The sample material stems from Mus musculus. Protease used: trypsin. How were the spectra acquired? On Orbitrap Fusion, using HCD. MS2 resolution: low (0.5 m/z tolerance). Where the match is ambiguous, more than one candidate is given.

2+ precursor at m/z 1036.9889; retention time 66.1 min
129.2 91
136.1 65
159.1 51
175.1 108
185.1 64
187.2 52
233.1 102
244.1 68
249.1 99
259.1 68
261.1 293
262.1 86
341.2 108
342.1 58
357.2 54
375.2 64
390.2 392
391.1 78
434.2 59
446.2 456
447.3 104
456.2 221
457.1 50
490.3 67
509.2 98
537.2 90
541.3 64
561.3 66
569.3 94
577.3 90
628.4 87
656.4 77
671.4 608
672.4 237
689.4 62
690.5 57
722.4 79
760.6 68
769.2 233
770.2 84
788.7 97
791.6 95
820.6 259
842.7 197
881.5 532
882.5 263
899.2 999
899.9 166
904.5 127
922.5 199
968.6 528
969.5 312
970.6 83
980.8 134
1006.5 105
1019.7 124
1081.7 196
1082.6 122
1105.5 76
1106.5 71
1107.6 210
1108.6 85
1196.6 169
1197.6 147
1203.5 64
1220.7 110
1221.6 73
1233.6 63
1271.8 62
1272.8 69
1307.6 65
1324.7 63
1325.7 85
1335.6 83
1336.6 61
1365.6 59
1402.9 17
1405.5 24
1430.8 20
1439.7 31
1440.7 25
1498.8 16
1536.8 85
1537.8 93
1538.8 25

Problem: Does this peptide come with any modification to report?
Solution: No, none.

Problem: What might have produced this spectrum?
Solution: MEEFPDQDISPLPQPSSR, firm

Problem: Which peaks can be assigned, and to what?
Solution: y1 at 175.1, y4 at 446.2, y6 at 671.4, y8 at 881.5, y9 at 968.6, y10 at 1081.7, y10(2+) at 541.3, y11 at 1196.6, y12 at 1324.7, y13 at 1439.7, y14 at 1536.8, y14(2+) at 769.2, y15(2+) at 842.7, b2 at 261.1, b3 at 390.2, b4 at 537.2, b9 at 1105.5, y12-NH3 at 1307.6, a2 at 233.1, a4 at 509.2, b3 iso1 at 391.1, y4 iso1 at 447.3, y6 iso1 at 672.4, y8 iso1 at 882.5, y9 iso1 at 969.5, y10 iso1 at 1082.6, y11 iso1 at 1197.6, y13 iso1 at 1440.7, y14 iso1 at 1537.8

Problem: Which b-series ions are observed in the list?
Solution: b2, b3, b4 and b9.

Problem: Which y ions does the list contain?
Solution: y1, y4, y6, y8, y9, y10, y11, y12, y13, y14 and y15.

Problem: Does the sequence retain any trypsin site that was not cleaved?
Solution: It has none.

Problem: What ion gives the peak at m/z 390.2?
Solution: m/z 390.2 corresponds to b3, i.e. the first 3 residues (MEE), charge 1+.